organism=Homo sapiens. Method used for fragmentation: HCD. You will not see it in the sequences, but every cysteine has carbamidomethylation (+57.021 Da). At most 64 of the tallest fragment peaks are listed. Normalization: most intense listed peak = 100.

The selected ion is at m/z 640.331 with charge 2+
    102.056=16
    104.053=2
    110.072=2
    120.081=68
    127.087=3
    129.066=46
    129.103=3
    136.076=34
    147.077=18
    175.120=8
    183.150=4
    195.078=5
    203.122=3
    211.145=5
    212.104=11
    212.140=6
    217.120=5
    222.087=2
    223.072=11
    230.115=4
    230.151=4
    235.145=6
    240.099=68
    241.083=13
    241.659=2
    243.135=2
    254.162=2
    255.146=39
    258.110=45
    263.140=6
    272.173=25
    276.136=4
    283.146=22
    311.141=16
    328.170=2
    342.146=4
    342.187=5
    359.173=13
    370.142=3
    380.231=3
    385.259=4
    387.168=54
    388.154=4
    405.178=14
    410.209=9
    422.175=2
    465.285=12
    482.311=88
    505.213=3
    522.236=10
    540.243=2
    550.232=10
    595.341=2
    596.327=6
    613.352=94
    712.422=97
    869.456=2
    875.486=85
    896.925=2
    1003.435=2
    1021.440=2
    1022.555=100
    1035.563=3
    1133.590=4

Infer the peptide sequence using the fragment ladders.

Charge 2+ and m/z 640.331 put the neutral mass of the precursor at 1278.647 Da.

For the y series, read from the C-terminus and start from water plus a proton (19.018):
y1 175.120: +156.102 = R
y2 272.173: +97.053 = P
y3 385.259: +113.086 = L/I
y4 482.311: +97.052 = P
y5 613.352: +131.041 = M
y6 712.422: +99.070 = V
y7 875.486: +163.064 = Y
y8 1022.555: +147.069 = F
Gap between the last y ion and the whole peptide (MH+): 257.10 = maybe A + W, or C(+57.02) + P, or E + Q; order not shown

b ions: N-terminus first, starting mass one proton (1.007):
b2 258.110: +257.103 = maybe A + W, or C(+57.02) + P, or E + Q; order not shown
b3 405.178: +147.068 = F

Sequence with mass gaps: [257.103]FYVMPLPR. Read L as L or I.

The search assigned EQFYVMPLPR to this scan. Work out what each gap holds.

Gap 257.103 -> EQ (257.101)
Its calculated mass is 1278.643 Da, and the precursor gives 1278.647.

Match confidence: 0.99
Peak identities: 102.056 a1, 104.053 immonium M, 120.081 immonium F, 136.076 immonium Y, 175.120 y1, 183.150 int PL-CO, 211.145 int PL, 230.115 a2, 235.145 int YV-CO, 240.099 b2-H2O, 241.083 b2-NH3, 254.162 y2-H2O, 255.146 y2-NH3, 258.110 b2, 263.140 int YV, 272.173 y2, 276.136 int QF, 283.146 int FY-CO, 311.141 int FY, 328.170 int VMP, 342.187 int MPL, 385.259 y3, 387.168 b3-H2O, 388.154 b3-NH3, 405.178 b3, 410.209 int FYV, 465.285 y4-NH3, 482.311 y4, 550.232 b4-H2O, 596.327 y5-NH3, 613.352 y5, 712.422 y6, 875.486 y7, 1022.555 y8, 1133.590 y9-NH3